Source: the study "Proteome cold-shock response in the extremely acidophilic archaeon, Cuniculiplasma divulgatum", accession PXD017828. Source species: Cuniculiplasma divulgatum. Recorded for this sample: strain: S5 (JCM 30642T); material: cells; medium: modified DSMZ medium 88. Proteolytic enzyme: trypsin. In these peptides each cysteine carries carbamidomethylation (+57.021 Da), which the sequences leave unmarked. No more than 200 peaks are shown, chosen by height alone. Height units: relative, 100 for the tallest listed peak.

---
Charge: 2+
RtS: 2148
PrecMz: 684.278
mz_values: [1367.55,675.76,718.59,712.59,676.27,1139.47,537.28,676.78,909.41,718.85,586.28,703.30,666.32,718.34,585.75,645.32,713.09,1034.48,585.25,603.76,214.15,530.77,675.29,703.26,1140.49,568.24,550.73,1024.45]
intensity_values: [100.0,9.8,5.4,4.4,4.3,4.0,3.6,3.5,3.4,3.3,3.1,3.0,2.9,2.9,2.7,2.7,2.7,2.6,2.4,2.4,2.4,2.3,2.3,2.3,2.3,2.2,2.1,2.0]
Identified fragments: 537.28: y4, 666.32: y5 +E, 909.41: y7 +NE, 1024.45: y8 +D, 1139.47: y9 +D, 675.76: parent-NH3++, 1367.55: parent, 676.27: parent-NH3++ iso1, 676.78: parent-NH3++ iso2
Sequence: NNDDNEENFTR
Confidence in the match: fairly high, 90%
Also possible: none
Modifications: none | Intensity explained: 71% | Bond coverage: 5 of 10 | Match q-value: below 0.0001 | Protein match: Translation initiation factor 1A (eif1a, A0A1N5VVE0) | Position in protein: 5-15 | Order not fixed by the main ion series: N5-E6, N8-R11